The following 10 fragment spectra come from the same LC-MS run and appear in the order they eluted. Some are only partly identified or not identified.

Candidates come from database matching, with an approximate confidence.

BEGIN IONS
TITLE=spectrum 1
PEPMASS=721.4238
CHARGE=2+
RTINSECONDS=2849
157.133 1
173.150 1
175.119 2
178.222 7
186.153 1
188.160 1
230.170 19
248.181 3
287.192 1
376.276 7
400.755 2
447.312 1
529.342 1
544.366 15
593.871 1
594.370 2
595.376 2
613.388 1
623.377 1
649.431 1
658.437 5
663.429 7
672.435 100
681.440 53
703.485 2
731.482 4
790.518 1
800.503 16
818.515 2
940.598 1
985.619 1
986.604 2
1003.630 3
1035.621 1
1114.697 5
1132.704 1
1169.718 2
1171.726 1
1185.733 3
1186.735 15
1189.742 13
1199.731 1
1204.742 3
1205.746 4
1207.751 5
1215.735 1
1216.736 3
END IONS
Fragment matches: y1 +K(tmt) 376.28, y2 +A 447.31, y3 +P 544.37, b1 +(tmt)-G 287.19, b3 +SK(tmt) 731.48, y4-H3PO4 613.39, y6-H3PO4²⁺ 529.34, b4-H3PO4 800.50, b4-H3PO4²⁺ 400.76, a3 703.49, p-H3PO4²⁺ 672.44, cleaved tag 230.17
Interpretation: (tmt)-GSK(tmt)S(ph)PAK(tmt)
Posterior probability: 99%
Theoretical neutral mass: 1440.8310 Da
Matched intensity: 52%
Bonds covered: 5 of 6
Protein: E3 ubiquitin-protein ligase HUWE1 (Huwe1, Q7TMY8)
Measured neutral mass: 1440.833 Da

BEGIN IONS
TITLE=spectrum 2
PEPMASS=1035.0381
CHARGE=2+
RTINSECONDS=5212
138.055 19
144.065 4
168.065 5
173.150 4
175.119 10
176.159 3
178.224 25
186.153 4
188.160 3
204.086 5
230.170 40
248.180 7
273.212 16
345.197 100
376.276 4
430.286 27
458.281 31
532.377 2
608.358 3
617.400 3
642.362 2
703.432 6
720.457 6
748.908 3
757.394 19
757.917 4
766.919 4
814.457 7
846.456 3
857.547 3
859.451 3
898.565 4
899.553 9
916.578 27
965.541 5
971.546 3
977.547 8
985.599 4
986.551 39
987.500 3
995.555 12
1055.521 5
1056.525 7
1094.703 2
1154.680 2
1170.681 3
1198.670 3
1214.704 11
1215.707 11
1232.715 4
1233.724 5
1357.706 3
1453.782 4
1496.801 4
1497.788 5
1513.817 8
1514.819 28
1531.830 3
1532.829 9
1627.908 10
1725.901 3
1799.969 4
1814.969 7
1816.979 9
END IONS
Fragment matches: y1 +R 175.12, y2 +K(tmt) 532.38, y4 +ST 720.46, y6 +PV 916.58, b1 +(tmt)-D 345.20, b2 +I 458.28, b4 +PS 642.36, b5 +D 757.39, y4-NH3 703.43, y6-H2O 898.57, y6-NH3 899.55, y7-H3PO4 985.60, y9-H3PO4 1214.70, y12-H3PO4 1513.82, b8-H3PO4 1055.52, a2 430.29, cleaved tag 230.17, y9-H3PO4 M+1 1215.71
Interpretation: (tmt)-DIPSDTQS(ph)PVSTK(tmt)R
Posterior probability: 98%
Theoretical neutral mass: 2068.0607 Da
Matched intensity: 51%
Bonds covered: 8 of 13
Protein: Myb-binding protein 1A (Mybbp1a, Q7TPV4)
Measured neutral mass: 2068.062 Da

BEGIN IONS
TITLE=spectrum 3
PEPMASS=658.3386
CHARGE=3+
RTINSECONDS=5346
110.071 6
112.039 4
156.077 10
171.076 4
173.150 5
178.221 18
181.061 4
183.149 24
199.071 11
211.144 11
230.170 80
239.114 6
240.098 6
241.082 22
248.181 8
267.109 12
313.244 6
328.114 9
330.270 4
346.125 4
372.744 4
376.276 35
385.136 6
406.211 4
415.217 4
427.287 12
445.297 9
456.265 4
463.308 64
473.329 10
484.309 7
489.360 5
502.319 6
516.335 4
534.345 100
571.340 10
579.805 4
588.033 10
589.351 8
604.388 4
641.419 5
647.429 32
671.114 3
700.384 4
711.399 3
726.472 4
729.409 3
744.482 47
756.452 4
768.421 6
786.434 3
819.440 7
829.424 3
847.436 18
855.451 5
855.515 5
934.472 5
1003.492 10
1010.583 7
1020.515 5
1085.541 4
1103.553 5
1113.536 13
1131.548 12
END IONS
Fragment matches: y1 +K(tmt) 376.28, y2 +S 463.31, y3 +A 534.35, y4 +L 647.43, y5 +P 744.48, y5²⁺ 372.74, b3 +(ac)-SES 346.13, b6 +GSK(tmt) 847.44, b7 +S 934.47, y2-H2O 445.30, y3-H2O 516.34, y5-H2O 726.47, y6-NH3 855.52, b2-H2O 241.08, b3-H2O 328.11, b4-H2O 385.14, b6-H2O 829.42, b6-H2O²⁺ 415.22, b8-H3PO4 1003.49, b9-H3PO4 1131.55, a6 819.44, int(PL-CO) 183.15, int(PL) 211.14, int(GSK(tmt)-H2O) 484.31, int(GSK(tmt)) 502.32, int(SGSK(tmt)) 589.35, cleaved tag 230.17
Interpretation: (ac)-SESGSK(tmt)SS(ph)QPLASK(tmt)
Posterior probability: 80%
Next best: (ac)-SESGSK(tmt)S(ph)SQPLASK(tmt) (10%); (ac)-S(ph)ESGSK(tmt)SSQPLASK(tmt) (5%)
Measured neutral mass: 1971.994 Da

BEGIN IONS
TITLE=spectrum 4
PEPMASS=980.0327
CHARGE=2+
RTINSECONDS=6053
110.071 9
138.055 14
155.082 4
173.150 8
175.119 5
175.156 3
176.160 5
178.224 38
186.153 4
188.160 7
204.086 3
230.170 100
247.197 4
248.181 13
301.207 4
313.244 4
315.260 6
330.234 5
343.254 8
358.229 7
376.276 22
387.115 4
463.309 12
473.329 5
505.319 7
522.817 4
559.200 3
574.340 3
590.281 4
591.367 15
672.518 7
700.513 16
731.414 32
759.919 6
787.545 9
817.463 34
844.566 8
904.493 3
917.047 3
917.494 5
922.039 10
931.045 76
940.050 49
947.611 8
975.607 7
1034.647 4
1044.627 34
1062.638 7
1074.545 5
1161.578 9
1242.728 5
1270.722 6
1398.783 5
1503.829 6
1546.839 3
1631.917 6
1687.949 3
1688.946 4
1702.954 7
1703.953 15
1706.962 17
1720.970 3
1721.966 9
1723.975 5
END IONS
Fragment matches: y1 +K(tmt) 376.28, y2 +S 463.31, y3 +Q 591.37, y5 +PE 817.46, b1 +(tmt)-L 343.25, b2 +K(tmt) 700.51, b3 +S 787.55, b4 +G 844.57, b5 +M 975.61, y3-NH3 574.34, y8-H3PO4 1074.55, y9-H3PO4 1161.58, y10-H3PO4²⁺ 759.92, b6-H3PO4 1044.63, b6-H3PO4²⁺ 522.82, b8-H3PO4 1270.72, b9-H3PO4 1398.78, a1 315.26, a2 672.52, a5 947.61, p-H3PO4²⁺ 931.05, cleaved tag 230.17
Interpretation: (tmt)-LK(tmt)SGMS(ph)PEQSK(tmt)
Posterior probability: 99%
Theoretical neutral mass: 1958.0516 Da
Matched intensity: 53%
Bonds covered: 9 of 10
Protein: Serine/arginine repetitive matrix protein 2 (Srrm2, Q8BTI8)
Measured neutral mass: 1958.051 Da

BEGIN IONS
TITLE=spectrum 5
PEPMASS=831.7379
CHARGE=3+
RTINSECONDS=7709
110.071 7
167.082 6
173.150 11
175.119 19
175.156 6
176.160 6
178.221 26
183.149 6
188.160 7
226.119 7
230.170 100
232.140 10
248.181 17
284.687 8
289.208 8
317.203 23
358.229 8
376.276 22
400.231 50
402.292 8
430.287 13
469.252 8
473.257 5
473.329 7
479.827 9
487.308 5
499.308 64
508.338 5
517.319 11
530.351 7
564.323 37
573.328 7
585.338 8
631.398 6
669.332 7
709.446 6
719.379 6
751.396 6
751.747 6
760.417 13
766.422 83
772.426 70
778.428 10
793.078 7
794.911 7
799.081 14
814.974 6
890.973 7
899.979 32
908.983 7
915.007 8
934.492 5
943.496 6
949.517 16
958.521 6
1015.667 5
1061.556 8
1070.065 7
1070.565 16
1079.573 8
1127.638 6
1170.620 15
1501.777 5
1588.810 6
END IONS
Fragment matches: y1 +R 175.12, y2 +G 232.14, y4 +PA 400.23, b1 +(tmt)-S 317.20, b2 +L 430.29, y5-H3PO4 469.25, y7-H3PO4 669.33, y9-H3PO4 1127.64, y9-H3PO4²⁺ 564.32, y13-H3PO4 1501.78, y13-H3PO4²⁺ 751.40, y14-H3PO4 1588.81, y14-H3PO4²⁺ 794.91, y16-H3PO4²⁺ 899.98, b3-H3PO4 499.31, b5-H3PO4 709.45, b10-H3PO4 1170.62, b12-H3PO4²⁺ 814.97, b14-H3PO4²⁺ 915.01, a1 289.21, a2 402.29, p-H3PO4³⁺ 799.08, int(PAG) 226.12, int(TK(tmt)A) 530.35, cleaved tag 230.17
Interpretation: (tmt)-SLS(ph)PLSGTTDTK(tmt)AES(ph)PAGR
Posterior probability: 99%
Theoretical neutral mass: 2492.1967 Da
Matched intensity: 50%
Bonds covered: 5 of 18
Protein: Apoptotic chromatin condensation inducer in the nucleus (Acin1, Q9JIX8)
Measured neutral mass: 2492.192 Da

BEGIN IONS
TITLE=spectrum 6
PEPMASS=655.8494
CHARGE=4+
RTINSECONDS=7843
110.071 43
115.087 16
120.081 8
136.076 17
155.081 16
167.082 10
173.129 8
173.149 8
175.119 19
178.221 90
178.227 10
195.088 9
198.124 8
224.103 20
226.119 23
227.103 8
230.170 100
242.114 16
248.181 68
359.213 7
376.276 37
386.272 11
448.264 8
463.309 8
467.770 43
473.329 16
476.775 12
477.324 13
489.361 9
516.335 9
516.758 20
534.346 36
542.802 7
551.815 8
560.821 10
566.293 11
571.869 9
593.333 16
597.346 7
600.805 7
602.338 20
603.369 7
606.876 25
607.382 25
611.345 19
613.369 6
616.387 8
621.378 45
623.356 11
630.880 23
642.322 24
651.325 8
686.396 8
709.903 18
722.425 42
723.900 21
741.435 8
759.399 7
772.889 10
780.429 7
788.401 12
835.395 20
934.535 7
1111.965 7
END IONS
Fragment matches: y1 +K(tmt) 376.28, y2 +T 477.32, y3 +G 534.35, y4 +S 621.38, y5 +T 722.43, b1 +(tmt)-R 386.27, b7²⁺ 516.76, b8²⁺ +V 566.29, b12²⁺ 772.89, y3-H2O 516.34, y4-H2O 603.37, b7-H3PO4 934.54, b7-H3PO4²⁺ 467.77, b9-H3PO4²⁺ 560.82, b9-H2O²⁺ 600.81, b10-H3PO4²⁺ 611.35, b10-H2O²⁺ 651.33, b12-H3PO4²⁺ 723.90, int(PGS-H2O) 224.10, int(PGS) 242.11, cleaved tag 230.17
Interpretation: (tmt)-RPLS(ph)GPDVSTPQPGSLTSGTK(tmt)
Posterior probability: 98%
Theoretical neutral mass: 2619.3675 Da
Matched intensity: 41%
Bonds covered: 9 of 20
Protein: Serine/threonine-protein kinase PAK 4 (Pak4, Q8BTW9)
Measured neutral mass: 2619.368 Da

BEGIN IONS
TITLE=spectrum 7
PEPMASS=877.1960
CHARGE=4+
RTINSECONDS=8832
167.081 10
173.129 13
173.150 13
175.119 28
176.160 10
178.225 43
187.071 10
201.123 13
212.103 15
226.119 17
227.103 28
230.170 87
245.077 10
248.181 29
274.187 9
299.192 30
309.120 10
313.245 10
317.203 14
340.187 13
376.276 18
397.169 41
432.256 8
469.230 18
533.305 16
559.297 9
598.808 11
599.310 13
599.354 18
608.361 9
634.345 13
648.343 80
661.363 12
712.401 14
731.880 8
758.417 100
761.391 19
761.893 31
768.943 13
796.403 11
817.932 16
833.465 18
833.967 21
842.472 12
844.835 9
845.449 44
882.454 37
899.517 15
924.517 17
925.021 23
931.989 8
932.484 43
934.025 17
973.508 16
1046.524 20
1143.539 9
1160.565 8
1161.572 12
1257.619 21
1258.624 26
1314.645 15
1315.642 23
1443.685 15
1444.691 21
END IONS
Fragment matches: y1 +R 175.12, y2 +V 274.19, y4 +SA 432.26, y5 +T 533.31, y6 +Q 661.36, y7 +P 758.42, y8 +S 845.45, y9 +S 932.48, y10 +N 1046.52, y11 +N 1160.57, y12 +P 1257.62, y13 +G 1314.65, y14 +E 1443.69, b1 +(tmt)-S(ph) 397.17, b7²⁺ 598.81, b8²⁺ +V 648.34, b10²⁺ +PE 761.39, b11²⁺ +I 817.93, b12²⁺ +E 882.45, b13²⁺ +V 931.99, y11-NH3 1143.54, b8-H3PO4²⁺ 599.35, b10-H3PO4²⁺ 712.40, b11-H3PO4²⁺ 768.94, b12-H3PO4²⁺ 833.47, b14-H2O²⁺ 973.51, int(VT-CO) 173.13, int(EG) 187.07, int(VT) 201.12, int(PN) 212.10, int(PQ) 226.12, int(PE) 227.10, int(PEI) 340.19, int(PEIE) 469.23, cleaved tag 230.17, b7²⁺ M+1 599.31, b10²⁺ M+1 761.89, b12-H3PO4²⁺ M+1 833.97, y12 M+1 1258.62, y13 M+1 1315.64, y14 M+1 1444.69
Interpretation: (tmt)-S(ph)PGSNSK(tmt)VPEIEVTVEGPNNSSPQTSAVR
Posterior probability: 90%
Next best: (tmt)-SPGS(ph)NSK(tmt)VPEIEVTVEGPNNSSPQTSAVR (5%)
Theoretical neutral mass: 3504.7503 Da
Matched intensity: 74%
Bonds covered: 20 of 28
Protein: General transcription factor II-I (Gtf2i, Q9ESZ8)
Measured neutral mass: 3504.755 Da

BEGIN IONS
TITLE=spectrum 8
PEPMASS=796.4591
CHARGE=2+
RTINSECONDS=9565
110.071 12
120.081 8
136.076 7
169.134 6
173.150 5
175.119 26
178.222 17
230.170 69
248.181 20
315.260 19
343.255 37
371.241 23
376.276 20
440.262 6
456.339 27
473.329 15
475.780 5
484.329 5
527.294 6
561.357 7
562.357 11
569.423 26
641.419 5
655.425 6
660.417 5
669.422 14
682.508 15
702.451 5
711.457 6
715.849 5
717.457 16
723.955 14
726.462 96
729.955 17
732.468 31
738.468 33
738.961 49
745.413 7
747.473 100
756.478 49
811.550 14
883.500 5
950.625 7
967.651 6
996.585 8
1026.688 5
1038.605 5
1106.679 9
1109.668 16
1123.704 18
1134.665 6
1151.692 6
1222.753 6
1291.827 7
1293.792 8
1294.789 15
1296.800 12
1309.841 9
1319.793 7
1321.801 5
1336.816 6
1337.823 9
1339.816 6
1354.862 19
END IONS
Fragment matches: y1 +R 175.12, y3 +PV 371.24, b1 +(tmt)-L 343.26, b2 +L 456.34, b3 +L 569.42, b4 +L 682.51, b5 +E 811.55, b6 +R 967.65, b6²⁺ 484.33, y4-H3PO4 440.26, y5-H3PO4 527.29, y9-H3PO4 1038.61, y10-H3PO4 1151.69, b6-NH3 950.63, b8-H3PO4 1123.70, b8-H3PO4²⁺ 562.36, b10-H3PO4²⁺ 660.42, a1 315.26, p-H3PO4²⁺ 747.47, cleaved tag 230.17
Interpretation: (tmt)-LLLLERSS(ph)PVR
Posterior probability: 95%
Theoretical neutral mass: 1590.9061 Da
Matched intensity: 41%
Bonds covered: 8 of 10
Protein: RNA-binding protein 15 (Rbm15, Q0VBL3)
Measured neutral mass: 1590.904 Da

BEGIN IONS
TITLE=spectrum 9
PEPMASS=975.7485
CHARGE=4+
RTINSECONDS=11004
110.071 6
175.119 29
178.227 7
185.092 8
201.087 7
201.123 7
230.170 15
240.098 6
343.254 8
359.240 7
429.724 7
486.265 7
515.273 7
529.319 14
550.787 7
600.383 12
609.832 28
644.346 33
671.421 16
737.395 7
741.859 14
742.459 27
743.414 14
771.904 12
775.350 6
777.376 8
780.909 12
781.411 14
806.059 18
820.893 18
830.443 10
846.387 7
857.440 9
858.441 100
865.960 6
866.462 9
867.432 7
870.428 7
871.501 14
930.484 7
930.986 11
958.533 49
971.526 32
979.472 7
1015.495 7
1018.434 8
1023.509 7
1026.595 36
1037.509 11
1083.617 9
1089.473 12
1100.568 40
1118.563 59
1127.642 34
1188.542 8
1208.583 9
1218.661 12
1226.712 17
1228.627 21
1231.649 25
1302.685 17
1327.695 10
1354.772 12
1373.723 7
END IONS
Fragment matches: y1 +R 175.12, y9 1026.60, y10 +T 1127.64, y11 +V 1226.71, y12 +Q 1354.77, b6 1100.57, b6²⁺ 550.79, b15²⁺ 979.47, b8-H3PO4 1218.66, b8-H3PO4²⁺ 609.83, b10-H2O²⁺ 741.86, b11-H3PO4²⁺ 737.40, b11-H2O²⁺ 777.38, b12-H3PO4²⁺ 780.91, b12-H2O²⁺ 820.89, b13-H3PO4²⁺ 830.44, b13-H2O²⁺ 870.43, b14-H3PO4²⁺ 865.96, b15-H3PO4²⁺ 930.48, cleaved tag 230.17, b12-H3PO4²⁺ M+1 781.41, b14-H3PO4²⁺ M+1 866.46, b15-H3PO4²⁺ M+1 930.99
Interpretation: (tmt)-MK(tmt)GS(ph)ASESPSASVAEATTTDVQVTPTALLQLDR
Posterior probability: 35%
Next best: (tmt)-MK(tmt)GSASES(ph)PSASVAEATTTDVQVTPTALLQLDR (30%); (tmt)-MK(tmt)GSAS(ph)ESPSASVAEATTTDVQVTPTALLQLDR (25%)
Protein: Ribosomal L1 domain-containing protein 1 (Rsl1d1, Q8BVY0)
Measured neutral mass: 3898.965 Da

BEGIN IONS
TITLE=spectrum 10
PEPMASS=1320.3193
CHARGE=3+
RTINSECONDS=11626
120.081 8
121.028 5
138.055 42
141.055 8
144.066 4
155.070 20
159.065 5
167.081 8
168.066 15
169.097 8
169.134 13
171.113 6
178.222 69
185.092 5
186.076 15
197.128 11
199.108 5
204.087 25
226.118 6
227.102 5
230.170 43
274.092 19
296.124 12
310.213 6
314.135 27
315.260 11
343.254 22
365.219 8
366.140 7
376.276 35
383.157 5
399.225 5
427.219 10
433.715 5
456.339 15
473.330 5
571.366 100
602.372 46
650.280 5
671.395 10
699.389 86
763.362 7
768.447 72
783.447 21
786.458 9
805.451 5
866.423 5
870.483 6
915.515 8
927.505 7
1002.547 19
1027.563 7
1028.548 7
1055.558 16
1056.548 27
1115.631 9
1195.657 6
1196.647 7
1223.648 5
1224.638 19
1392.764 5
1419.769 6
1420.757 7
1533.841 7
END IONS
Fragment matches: y1 +K(tmt) 376.28, y3 +PE 602.37, y5 +PS(ph) 866.42, y5²⁺ 433.72, b1 +(tmt)-I 343.25, b2 +L 456.34, b3 +D 571.37, b8 1055.56, b10 +PA 1223.65, b12 +PV 1419.77, y4-H3PO4 671.40, y5-H3PO4 768.45, y6-H3PO4 915.52, y7-H3PO4 1002.55, y8-H3PO4 1115.63, a1 315.26, a8 1027.56, a10 1195.66, int(PTD-H2O) 296.12, int(PVL) 310.21, int(PTD) 314.14, int(PAPV) 365.22, int(PTDL) 427.22, F immonium 120.08, cleaved tag 230.17
Interpretation: (tmt)-ILDPNSGEPAPVLSS(ph)PTPTDLSTFLSFPS(ph)PEK(tmt)
Posterior probability: 35%
Next best: (tmt)-ILDPNSGEPAPVLSSPT(ph)PTDLSTFLSFPS(ph)PEK(tmt) (15%); (tmt)-ILDPNSGEPAPVLSSPTPTDLS(ph)TFLSFPS(ph)PEK(tmt) (15%); (tmt)-ILDPNSGEPAPVLSSPTPTDLST(ph)FLSFPS(ph)PEK(tmt) (10%)
Measured neutral mass: 3957.936 Da

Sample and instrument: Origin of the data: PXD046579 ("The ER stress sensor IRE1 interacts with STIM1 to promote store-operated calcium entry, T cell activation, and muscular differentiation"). In terms of species, the sample is from Mus musculus. Sample details: strain: mouse embryonic fibroblasts; material: cells; medium: 25 mM glucose medium; extract: Fe-NTA phosphopeptide enrichment; mixed genotypes: IRE1 knockout and IRE1 knockout with IRE1-HA re-expression. The proteins underwent trypsin digestion. Instrument and fragmentation method: Orbitrap Fusion Lumos, HCD.